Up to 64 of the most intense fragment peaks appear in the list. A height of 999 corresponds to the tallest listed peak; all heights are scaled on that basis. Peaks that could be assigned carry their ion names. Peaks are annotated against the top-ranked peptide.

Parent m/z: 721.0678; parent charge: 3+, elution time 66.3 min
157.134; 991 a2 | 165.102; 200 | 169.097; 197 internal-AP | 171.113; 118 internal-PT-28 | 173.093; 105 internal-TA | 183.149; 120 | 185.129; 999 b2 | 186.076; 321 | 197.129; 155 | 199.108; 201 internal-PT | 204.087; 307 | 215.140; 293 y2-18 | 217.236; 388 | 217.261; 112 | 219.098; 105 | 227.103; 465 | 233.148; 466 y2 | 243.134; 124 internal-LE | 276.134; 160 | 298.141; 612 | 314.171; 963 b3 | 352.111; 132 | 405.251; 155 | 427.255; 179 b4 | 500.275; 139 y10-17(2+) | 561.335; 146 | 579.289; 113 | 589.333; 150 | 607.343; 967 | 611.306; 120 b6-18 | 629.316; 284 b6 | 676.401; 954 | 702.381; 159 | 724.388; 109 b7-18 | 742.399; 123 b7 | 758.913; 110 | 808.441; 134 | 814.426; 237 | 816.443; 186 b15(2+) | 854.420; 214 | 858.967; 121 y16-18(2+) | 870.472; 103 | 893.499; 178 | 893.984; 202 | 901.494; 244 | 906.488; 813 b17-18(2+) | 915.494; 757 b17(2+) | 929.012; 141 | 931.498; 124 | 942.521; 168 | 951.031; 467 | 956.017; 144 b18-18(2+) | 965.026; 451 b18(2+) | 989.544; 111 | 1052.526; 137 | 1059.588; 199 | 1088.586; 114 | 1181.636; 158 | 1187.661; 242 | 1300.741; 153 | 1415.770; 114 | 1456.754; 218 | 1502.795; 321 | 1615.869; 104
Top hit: ALEISDLQKFTGRTAPTVIT
Posterior probability: 90%
Modified residues: none | Chemical formula: C96H161N25O31 | Precursor error: +1.2 ppm | Bond coverage: 8 of 19 | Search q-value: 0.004 | Protein: phosphoglucomutase (alpha-D-glucose-1,6-bisphosphate-dependent) (HERILL_LOCUS6259, A0A7R8UNN2) | Protein positions: 541-560 | Precursor neutral mass: 2160.182 Da | Residues the ladder does not order: A1-L2, S5-D6, Q8-A15, P16-T17, I19-T20

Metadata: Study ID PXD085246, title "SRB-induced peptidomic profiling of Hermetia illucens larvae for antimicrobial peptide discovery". Sample source (organism): Hermetia illucens. Sample conditions: material: whole larvae; time: fifth-instar larvae, 24 h after challenge; treatment: untreated control; extract: 8 M urea lysate, ultrafiltration filtrate (peptides). Enzyme field: none; sample not digested. Mass spectrometer: Q Exactive HF-X. Fragmentation method: HCD.